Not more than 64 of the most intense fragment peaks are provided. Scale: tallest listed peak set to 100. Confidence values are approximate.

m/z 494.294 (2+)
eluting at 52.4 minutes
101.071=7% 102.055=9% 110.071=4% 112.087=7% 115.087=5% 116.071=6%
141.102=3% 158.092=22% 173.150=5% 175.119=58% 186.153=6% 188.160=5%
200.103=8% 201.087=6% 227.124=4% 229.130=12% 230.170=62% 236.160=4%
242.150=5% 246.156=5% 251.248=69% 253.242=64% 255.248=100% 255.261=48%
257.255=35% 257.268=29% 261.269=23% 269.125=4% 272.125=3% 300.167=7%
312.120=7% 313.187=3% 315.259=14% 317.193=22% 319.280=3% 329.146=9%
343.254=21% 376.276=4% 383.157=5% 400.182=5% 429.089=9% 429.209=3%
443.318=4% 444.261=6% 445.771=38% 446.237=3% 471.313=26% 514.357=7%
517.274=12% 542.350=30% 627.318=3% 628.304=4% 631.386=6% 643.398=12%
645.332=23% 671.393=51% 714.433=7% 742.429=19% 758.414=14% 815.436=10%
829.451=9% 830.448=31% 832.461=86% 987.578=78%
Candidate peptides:
1. [TMT6plex]-LQAEAAR (0.99)
Monoisotopic mass: 986.5712 Da | Cleavages seen: 6 of 6 | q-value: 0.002 | Neutral mass: 986.573 Da | Residues whose order the peaks leave open: none
Fragment ions: 175.119 is y1 | 246.156 is y2 | 317.193 is y3 | 446.237 is y4 | 517.274 is y5 | 645.332 is y6 | 343.254 is b1 | 471.313 is b2 | 542.350 is b3 | 671.393 is b4 | 742.429 is b5 | 158.092 is y1-NH3 | 229.130 is y2-NH3 | 300.167 is y3-NH3 | 429.209 is y4-NH3 | 627.318 is y6-H2O | 628.304 is y6-NH3 | 315.259 is a1 | 443.318 is a2 | 514.357 is a3 | 643.398 is a4 | 714.433 is a5 | 987.578 is p | 272.125 is int AEA | 329.146 is int QAE | 400.182 is int QAEA | 101.071 is imm. Q | 102.055 is imm. E | 112.087 is imm. R-NH3 | 230.170 is cleaved tag

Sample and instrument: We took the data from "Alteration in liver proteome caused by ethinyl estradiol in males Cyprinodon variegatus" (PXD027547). The sample was taken from Cyprinodon variegatus. Recorded for this sample: run type: fraction series; material: liver; sex: male; TMT mix: 5 ethinyl estradiol 100 ng/L pools and 5 solvent control (DMSO) pools; time: 7 days exposure. The digest was prepared with trypsin. Instrument: LTQ Orbitrap Elite.